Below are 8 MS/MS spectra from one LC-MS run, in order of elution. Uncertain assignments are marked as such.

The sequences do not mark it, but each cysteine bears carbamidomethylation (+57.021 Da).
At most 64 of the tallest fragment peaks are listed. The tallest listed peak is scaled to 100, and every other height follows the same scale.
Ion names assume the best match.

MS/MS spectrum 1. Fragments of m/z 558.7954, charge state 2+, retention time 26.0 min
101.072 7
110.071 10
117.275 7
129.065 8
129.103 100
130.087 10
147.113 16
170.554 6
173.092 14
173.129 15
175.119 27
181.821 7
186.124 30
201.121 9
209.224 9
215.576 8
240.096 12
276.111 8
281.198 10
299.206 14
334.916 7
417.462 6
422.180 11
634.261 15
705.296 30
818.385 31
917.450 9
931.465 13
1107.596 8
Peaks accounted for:
175.119 y1+
186.124 b2+
281.198 b3-H2O+
299.206 b3+
422.180 y3+
634.261 y5+
705.296 y6+
818.385 y7+
931.465 y8+
Call: GKLLAPDCSR (99%)
Mods: only the fixed ones

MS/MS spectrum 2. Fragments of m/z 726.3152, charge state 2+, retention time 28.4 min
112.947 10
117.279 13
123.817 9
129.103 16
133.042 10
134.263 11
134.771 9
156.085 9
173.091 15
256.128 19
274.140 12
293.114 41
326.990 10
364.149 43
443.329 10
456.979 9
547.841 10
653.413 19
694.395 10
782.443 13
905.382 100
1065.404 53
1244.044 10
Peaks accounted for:
133.042 Imm-C(cam)
173.091 b2+
256.128 b3-H2O+
274.140 b3+
905.382 y7+
1065.404 y8+
Call: TATLCPQSCEER (90%)
Mods: only the fixed ones

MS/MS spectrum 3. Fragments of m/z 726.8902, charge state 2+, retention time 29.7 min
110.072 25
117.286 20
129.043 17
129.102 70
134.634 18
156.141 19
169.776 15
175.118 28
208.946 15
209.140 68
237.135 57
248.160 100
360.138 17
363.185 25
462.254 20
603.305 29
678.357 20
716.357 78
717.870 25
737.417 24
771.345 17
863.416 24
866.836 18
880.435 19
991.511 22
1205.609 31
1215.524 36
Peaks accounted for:
129.102 y1-H2O+
248.160 y2+
363.185 y3+
462.254 y4+
603.305 b10++
716.357 b6+
717.870 precursor-H2O++
737.417 y6+
863.416 b7+
991.511 b8+
1205.609 b10+
Call: IRETTDFKVDTK (90%)
Mods: none

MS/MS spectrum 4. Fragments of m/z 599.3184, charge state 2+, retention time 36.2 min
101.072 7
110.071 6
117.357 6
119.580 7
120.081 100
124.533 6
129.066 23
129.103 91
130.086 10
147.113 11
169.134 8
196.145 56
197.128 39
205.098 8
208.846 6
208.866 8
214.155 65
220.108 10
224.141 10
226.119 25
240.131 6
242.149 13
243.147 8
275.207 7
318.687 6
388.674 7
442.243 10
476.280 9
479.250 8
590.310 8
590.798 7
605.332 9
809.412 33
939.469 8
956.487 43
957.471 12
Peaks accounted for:
101.072 a1+
120.081 Imm-F
129.103 y1-H2O+
130.086 y1-NH3+
147.113 y1+
205.098 FG internal
214.155 a2+
224.141 b2-H2O+
242.149 b2+
275.207 y2+
476.280 y4+
590.310 precursor-H2O++
590.798 precursor-NH3++
605.332 y5+
809.412 y7+
956.487 y8+
Call: QIFGFESNKK (99%)
Mods: none

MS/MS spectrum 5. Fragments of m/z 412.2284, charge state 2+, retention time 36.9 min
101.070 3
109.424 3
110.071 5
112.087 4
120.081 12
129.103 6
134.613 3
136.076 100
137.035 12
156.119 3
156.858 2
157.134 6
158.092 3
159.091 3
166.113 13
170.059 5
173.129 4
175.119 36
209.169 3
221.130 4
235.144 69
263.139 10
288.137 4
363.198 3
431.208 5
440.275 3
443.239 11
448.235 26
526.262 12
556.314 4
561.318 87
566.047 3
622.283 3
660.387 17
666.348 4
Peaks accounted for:
112.087 Imm-R-NH3
136.076 Imm-Y
158.092 y1-NH3+
175.119 y1+
235.144 a2+
263.139 b2+
561.318 y5+
660.387 y6+
Call: YVAAMIR (75%)

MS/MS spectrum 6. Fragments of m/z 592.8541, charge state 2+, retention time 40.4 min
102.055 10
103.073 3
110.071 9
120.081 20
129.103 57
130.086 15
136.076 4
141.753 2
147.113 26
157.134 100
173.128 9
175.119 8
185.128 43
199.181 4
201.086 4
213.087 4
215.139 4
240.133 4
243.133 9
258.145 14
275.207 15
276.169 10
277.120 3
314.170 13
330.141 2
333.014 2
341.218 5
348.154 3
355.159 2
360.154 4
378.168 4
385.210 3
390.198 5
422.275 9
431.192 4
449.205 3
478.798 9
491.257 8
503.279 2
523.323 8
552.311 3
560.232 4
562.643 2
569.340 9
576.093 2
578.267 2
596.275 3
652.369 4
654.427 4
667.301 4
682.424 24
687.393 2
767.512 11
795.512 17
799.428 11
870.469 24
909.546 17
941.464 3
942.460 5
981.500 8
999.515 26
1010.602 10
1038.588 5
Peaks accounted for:
102.055 Imm-E
129.103 y1-H2O+
130.086 y1-NH3+
147.113 y1+
258.145 y2-H2O+
276.169 b5-H2O++
341.218 LLN internal
390.198 y3+
478.798 y8++
503.279 y4+
552.311 b5-NH3+
569.340 b5+
654.427 a6+
682.424 b6+
687.393 y6+
767.512 a7+
795.512 b7+
909.546 b8+
1010.602 a9+
1038.588 b9+
Call: IDRLALLNEK (99%)
Mods: none

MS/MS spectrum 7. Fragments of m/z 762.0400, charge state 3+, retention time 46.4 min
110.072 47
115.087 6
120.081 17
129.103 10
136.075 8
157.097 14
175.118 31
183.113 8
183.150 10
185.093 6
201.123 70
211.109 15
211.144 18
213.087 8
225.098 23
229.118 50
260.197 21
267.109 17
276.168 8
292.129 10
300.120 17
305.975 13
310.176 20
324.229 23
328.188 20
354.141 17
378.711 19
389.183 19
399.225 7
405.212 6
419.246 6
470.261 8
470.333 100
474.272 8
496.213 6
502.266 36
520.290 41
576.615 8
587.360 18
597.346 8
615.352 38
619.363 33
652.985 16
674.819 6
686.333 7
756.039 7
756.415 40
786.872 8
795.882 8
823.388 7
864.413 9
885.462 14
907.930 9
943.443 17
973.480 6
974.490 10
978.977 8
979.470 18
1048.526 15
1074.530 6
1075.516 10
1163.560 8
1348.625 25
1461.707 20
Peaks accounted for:
110.072 Imm-H
136.075 Imm-Y
175.118 y1+
201.123 a2+
211.109 b2-H2O+
225.098 SH internal
229.118 b2+
267.109 HE internal
310.176 b3-H2O+
328.188 b3+
354.141 SHE internal
378.711 y6++
399.225 b4+
419.246 y3+
470.261 b5+
520.290 y4+
619.363 y5+
674.819 y11++
756.039 precursor-H2O+++
756.415 y6+
786.872 y13-H2O++
795.882 y13++
823.388 b8+
864.413 y14++
885.462 y7+
907.930 y15++
943.443 y16++
978.977 y17++
979.470 y17++ isotope
1048.526 y8+
1163.560 y9+
1348.625 y11+
1461.707 y12+
Call: EVVAASHELGQDYEHVTMLR (99%)
Mods: none

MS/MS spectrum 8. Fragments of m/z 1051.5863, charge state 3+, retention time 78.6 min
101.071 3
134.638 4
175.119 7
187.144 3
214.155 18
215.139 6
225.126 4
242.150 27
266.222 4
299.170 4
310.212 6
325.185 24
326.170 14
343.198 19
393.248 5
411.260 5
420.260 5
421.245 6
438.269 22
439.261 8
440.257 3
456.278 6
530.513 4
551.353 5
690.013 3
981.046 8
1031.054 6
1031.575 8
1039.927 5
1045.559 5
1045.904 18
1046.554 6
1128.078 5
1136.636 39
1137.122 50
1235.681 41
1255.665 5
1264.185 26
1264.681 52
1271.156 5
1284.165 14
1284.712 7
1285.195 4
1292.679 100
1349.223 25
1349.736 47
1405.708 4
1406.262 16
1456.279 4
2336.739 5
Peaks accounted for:
101.071 a1+
175.119 y1+
187.144 LT-CO internal
214.155 a2+
215.139 LT internal
225.126 b2-NH3+
242.150 b2+
325.185 b3-H2O+
326.170 b3-NH3+
343.198 b3+
438.269 b4-H2O+
439.261 b4-NH3+
456.278 b4+
551.353 b5-H2O+
1045.904 precursor-NH3+++
1136.636 y22++
1235.681 y24++
1255.665 y25-NH3++
1264.185 y25++
1264.681 y25++ isotope
1284.165 y26-NH3++
1292.679 y26++
1349.223 y27++
1349.736 y27++ isotope
1456.279 y29++
Call: QLTLLGGPTPNTGAALEFVLRNILVSSAGSR (90%)
Mods: none

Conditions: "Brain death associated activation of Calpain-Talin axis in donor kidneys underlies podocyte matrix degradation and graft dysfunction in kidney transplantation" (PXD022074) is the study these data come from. The sample was sourced from Homo sapiens. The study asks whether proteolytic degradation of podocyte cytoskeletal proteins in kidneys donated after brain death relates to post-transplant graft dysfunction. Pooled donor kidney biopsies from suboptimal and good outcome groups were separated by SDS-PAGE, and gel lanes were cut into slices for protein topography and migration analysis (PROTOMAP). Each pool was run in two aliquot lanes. Conditions of this sample: run type: fraction series; material: kidney cortex biopsy, pooled; fraction: gel slice 04. The sample was digested using trypsin. Recorded on Q Exactive HF.